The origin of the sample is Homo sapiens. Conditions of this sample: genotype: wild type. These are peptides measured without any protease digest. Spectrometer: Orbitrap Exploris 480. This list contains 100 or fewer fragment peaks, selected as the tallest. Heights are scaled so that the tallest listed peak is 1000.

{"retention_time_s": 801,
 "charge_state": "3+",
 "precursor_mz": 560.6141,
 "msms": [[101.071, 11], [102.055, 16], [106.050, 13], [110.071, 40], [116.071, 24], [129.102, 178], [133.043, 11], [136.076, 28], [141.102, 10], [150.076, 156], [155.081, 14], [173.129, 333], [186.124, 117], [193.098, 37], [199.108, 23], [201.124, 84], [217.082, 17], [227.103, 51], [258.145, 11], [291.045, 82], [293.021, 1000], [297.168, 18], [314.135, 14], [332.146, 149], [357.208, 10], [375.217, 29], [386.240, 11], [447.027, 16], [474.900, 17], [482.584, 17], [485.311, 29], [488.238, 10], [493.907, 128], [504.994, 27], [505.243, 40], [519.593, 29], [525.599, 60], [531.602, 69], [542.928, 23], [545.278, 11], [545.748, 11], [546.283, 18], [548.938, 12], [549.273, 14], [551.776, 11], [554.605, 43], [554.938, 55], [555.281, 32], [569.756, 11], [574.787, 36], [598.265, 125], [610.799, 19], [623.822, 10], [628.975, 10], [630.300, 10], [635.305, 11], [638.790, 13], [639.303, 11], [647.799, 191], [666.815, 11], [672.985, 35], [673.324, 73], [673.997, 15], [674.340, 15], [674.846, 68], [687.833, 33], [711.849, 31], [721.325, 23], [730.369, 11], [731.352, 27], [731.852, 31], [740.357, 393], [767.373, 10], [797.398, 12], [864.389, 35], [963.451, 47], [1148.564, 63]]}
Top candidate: SLGKVGTRC[Carbamidomethyl]C[Carbamidomethyl]TKPES
Confidence in the match: 99%
Alternative assignments: none
Chemical formula: C67H118N22O24S2
Theoretical neutral mass: 1678.8131 Da
Mass error: +4.4 ppm
Explained intensity: 43%
Backbone bonds with an ion: 10 of 14
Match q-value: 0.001
From protein: Albumin (ALB, P02769)
Protein positions: 452-466
Order not fixed by the main ion series: T7-C9, C10-T11, P13-E14
Peak annotations:
m/z 106.050: y1
m/z 332.146: y3
m/z 721.325: y6
m/z 569.756: y9(2+)
m/z 598.265: y10(2+)
m/z 647.799: y11(2+)
m/z 711.849: y12(2+)
m/z 474.900: y12(3+)
m/z 740.357: y13(2+)
m/z 493.907: y13(3+)
m/z 531.602: y14(3+)
m/z 201.124: b2
m/z 258.145: b3
m/z 386.240: b4
m/z 485.311: b5
m/z 610.799: b11(2+)
m/z 674.846: b12(2+)
m/z 217.082: y2-18
m/z 314.135: y3-18
m/z 638.790: y11-18(2+)
m/z 731.352: y13-18(2+)
m/z 173.129: a2
m/z 554.605: prec-18(3+)
m/z 554.938: prec-17(3+)
m/z 102.055: immonium E
m/z 133.043: immonium C(cam)
m/z 731.852: y13-18(2+) iso1